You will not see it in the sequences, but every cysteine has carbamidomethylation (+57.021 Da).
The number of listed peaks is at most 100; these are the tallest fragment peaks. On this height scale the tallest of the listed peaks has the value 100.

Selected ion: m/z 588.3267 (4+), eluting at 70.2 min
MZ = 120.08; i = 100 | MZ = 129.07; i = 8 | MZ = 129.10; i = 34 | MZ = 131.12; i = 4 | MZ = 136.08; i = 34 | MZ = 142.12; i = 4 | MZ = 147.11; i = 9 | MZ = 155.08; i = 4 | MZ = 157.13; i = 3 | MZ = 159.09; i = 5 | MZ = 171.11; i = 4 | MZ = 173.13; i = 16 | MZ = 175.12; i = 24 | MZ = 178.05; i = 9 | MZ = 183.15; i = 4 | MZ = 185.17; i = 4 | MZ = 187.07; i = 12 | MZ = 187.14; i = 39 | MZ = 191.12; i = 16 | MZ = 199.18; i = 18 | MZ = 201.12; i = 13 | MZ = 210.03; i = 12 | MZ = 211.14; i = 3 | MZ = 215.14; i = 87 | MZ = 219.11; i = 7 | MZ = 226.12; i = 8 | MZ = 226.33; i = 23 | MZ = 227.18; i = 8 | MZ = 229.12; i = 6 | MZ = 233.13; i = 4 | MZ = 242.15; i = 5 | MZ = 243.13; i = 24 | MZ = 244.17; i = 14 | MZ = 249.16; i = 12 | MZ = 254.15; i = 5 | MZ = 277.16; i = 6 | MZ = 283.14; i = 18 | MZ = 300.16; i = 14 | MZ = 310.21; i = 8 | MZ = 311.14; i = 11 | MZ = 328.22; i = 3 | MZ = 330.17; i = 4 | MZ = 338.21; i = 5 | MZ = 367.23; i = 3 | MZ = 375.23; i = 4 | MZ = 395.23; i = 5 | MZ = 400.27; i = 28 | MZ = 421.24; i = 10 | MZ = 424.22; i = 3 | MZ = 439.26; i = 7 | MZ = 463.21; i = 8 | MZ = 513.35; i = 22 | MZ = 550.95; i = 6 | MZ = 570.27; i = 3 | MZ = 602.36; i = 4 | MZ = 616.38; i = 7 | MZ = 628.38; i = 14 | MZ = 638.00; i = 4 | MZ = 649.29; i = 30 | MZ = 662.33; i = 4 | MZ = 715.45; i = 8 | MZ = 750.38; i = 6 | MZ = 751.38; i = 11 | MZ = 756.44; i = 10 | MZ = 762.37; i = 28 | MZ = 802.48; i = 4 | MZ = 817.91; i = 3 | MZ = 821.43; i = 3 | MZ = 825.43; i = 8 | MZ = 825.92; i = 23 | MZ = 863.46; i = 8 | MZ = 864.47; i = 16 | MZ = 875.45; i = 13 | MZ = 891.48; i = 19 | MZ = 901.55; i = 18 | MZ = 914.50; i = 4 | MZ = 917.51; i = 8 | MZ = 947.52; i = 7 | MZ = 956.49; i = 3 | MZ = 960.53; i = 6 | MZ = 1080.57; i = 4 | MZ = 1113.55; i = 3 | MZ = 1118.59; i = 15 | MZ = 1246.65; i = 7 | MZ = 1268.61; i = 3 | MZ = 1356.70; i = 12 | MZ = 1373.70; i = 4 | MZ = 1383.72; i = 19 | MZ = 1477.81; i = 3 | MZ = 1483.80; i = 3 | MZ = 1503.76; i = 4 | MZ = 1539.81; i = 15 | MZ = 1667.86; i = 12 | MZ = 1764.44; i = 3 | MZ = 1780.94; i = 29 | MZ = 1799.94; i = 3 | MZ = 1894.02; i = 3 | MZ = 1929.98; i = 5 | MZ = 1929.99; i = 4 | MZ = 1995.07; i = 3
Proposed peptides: {"EILTLLQGVHQGTGFQDIPKR": "near certain, 99%"}
Molecular formula: C105H172N30O31; Theoretical neutral mass: 2349.2805 Da; Mass error: -1.2 ppm; Bonds covered: 15 of 20; Neutral mass: 2349.278 Da; Order not shown by the fragments: E1-I2, G8-V9, G12-T13, G14-F15, P19-K20
Explained peaks: y(1)+ (175.12), y(3)+ (400.27), y(4)+ (513.35), y(5)+ (628.38), y(6)+ (756.44), y(8)+ (960.53), y(10)+ (1118.59), y(11)+ (1246.65), y(12)+ (1383.72), y(14)+ (1539.81), y(15)+ (1667.86), y(16)+ (1780.94), y(17)+ (1894.02), y(17)++ (947.52), y(18)+ (1995.07), b(2)+ (243.13), y(15)-H2O++ (825.43), y(15)-NH3++ (825.92), b(3)-H2O+ (338.21), b(4)-H2O+ (439.26), a(2)+ (215.14), a(3)+ (328.22), internal IP-CO (183.15), internal IL-CO (199.18), internal DI-CO (201.12), internal IP (211.14), internal IL (227.18), internal DI (229.12), internal LQ (242.15), immonium F (120.08)
Likely co-fragmented peptide: EGLLLWCQR (2+, m/z 587.81): b(2)+ (187.07), b(3)+ (300.16), y(3)+ (463.21), y(4)+ (649.29), y(5)+ (762.37), y(6)+ (875.45)

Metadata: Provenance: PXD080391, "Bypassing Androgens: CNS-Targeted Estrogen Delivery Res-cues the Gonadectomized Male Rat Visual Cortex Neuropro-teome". Organism(s): Rattus norvegicus. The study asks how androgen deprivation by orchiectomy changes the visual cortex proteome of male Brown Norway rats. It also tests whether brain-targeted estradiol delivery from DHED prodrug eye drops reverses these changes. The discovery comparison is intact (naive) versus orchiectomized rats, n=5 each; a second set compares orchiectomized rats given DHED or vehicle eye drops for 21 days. Conditions of this sample: strain: Brown Norway; material: visual cortex; treatment: orchiectomy. The proteins were cleaved with trypsin. Instrument used: Orbitrap Exploris 480.